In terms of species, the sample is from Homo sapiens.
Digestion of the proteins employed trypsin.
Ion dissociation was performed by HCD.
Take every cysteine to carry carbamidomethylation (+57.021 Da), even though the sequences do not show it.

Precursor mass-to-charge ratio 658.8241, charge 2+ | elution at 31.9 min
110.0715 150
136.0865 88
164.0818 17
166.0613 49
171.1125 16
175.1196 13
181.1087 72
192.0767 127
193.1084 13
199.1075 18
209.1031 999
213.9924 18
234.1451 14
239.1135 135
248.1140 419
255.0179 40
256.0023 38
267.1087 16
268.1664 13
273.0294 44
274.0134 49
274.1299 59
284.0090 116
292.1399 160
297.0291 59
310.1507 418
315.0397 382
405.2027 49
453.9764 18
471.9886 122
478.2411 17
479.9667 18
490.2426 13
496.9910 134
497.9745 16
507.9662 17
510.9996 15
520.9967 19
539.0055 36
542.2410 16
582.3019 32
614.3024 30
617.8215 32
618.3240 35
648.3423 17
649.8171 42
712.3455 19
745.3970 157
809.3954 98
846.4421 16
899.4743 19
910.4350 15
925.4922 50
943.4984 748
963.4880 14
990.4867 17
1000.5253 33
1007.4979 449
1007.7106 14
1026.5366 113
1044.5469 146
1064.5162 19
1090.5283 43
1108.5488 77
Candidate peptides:
1. AHTPTPGIYM(ox)GR, 0.99
Modifications: oxidation on M10; Chemical formula: C57H89N17O17S; Monoisotopic mass: 1315.6343 Da; Share of listed intensity explained: 63%; Bond coverage: 7 of 11; Protein's organism: Homo sapiens; Precursor neutral mass: 1315.634 Da; Order not shown by the fragments: A1-H2, G7-I8, Y9-G11
Matched peaks: 175.1196 y1 +R, 542.2410 y4 +YM(ox)G, 712.3455 y6 +GI, 809.3954 y7 +P, 405.2027 y7²⁺, 910.4350 y8 +T, 1007.4979 y9 +P, 1108.5488 y10 +T, 209.1031 b2 +AH, 310.1507 b3 +T, 478.2411 y4-CH4SO, 648.3423 y6-CH4SO, 745.3970 y7-CH4SO, 846.4421 y8-CH4SO, 943.4984 y9-CH4SO, 1044.5469 y10-CH4SO, 1090.5283 y10-H2O, 614.3024 y11-H2O²⁺, 292.1399 b3-H2O, 490.2426 b5-H2O, 181.1087 a2, 649.8171 parent-H2O²⁺, 171.1125 internal GI, 199.1075 internal TP, 239.1135 internal HT, 268.1664 internal PGI, 110.0715 immonium H